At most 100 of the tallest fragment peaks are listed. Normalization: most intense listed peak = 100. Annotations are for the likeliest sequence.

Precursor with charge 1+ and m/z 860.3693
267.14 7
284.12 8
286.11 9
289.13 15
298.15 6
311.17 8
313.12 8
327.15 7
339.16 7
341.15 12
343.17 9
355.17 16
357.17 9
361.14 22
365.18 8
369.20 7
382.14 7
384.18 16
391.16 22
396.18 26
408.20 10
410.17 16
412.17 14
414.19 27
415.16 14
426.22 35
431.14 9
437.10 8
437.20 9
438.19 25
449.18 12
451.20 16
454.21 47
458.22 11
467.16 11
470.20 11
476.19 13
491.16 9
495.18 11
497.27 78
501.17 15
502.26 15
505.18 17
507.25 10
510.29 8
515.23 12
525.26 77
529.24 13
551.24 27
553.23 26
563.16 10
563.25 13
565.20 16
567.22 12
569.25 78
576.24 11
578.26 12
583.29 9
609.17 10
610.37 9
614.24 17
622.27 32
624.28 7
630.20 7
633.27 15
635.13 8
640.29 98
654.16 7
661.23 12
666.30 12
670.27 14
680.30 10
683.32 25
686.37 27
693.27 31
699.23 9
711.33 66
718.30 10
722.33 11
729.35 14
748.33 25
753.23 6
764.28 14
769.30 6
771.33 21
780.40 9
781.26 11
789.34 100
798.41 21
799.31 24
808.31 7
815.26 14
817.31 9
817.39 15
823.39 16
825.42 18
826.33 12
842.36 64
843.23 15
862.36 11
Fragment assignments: 563.25 y6, 789.34 y8 +PE, 298.15 b3 +APE, 355.17 b4 +G, 412.17 b5 +G, 525.26 b6 +L, 640.29 b7 +D, 711.33 b8 +A, 771.33 y8-H2O, 507.25 b6-H2O, 622.27 b7-H2O, 497.27 a6, 842.36 parent-H2O, 357.17 internal EGGL, 569.25 internal PEGGLD
Match: APEGGLDAM
Estimated confidence: 0.99
PTMs: none
Theoretical neutral mass: 859.3746 Da
Precursor error: -14.6 ppm
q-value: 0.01
From protein: Integrin beta-2 (ITGB2, P05107)
Protein's organism: Homo sapiens

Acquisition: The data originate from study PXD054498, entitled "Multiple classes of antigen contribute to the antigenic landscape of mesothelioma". Sample origin: Homo sapiens. Pleural effusion cells lysed; HLA class I complexes immunoprecipitated with W6/32 on Protein A resin, eluted with 10% acetic acid, filtered through a 5 kDa cutoff; Evosep One Whisper 20 SPD, timsTOF Pro 2 DDA with iRT peptides. Conditions of this sample: material: pleural effusion cells; clinical group: epithelioid malignant pleural mesothelioma; extract: HLA class I peptides (W6/32 immunoprecipitation). The spectra come from peptides that were not subjected to protease digestion. MS instrument: Bruker Daltonics timsTOF series.